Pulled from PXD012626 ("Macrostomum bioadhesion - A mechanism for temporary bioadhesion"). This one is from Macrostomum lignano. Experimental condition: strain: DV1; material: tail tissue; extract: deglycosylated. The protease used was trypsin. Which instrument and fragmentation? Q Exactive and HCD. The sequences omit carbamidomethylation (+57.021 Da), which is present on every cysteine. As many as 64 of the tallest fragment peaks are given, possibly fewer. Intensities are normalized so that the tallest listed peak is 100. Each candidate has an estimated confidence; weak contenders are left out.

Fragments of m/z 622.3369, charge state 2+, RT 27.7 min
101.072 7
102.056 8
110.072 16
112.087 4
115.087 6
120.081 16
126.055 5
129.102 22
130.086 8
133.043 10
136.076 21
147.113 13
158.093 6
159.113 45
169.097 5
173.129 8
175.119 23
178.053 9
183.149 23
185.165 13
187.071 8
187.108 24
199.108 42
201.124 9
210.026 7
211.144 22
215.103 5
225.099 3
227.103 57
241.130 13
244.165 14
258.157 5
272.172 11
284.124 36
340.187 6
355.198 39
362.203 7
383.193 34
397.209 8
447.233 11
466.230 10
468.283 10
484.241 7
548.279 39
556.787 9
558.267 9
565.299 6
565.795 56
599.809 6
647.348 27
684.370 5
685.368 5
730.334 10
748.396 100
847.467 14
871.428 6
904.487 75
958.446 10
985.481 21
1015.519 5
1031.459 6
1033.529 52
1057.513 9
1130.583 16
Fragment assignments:
  175.12 y1
  447.23 y4
  548.28 y5
  647.35 y6
  748.40 y7
  847.47 y8
  904.49 y9
  1033.53 y10
  1130.58 y11
  565.80 y11²⁺
  211.14 b2
  340.19 b3
  397.21 b4
  158.09 y1-NH3
  1015.52 y10-H2O
  556.79 y11-H2O²⁺
  183.15 a2
  173.13 internal VT-CO
  187.07 internal EG
  199.11 internal PE-CO
  201.12 internal VT
  227.10 internal PE
  284.12 internal PEG
  383.19 internal PEGV
  484.24 internal PEGVT
  102.06 imm. E
  112.09 imm. R-NH3
Ranked matches:
1. IPEGVTVTANSR (99%)
Modifications: none
Molecular formula: C52H90N16O19
Monoisotopic mass: 1242.6568 Da
Mass error: +2.0 ppm
Share of listed intensity explained: 62%
Bond coverage: 9 of 11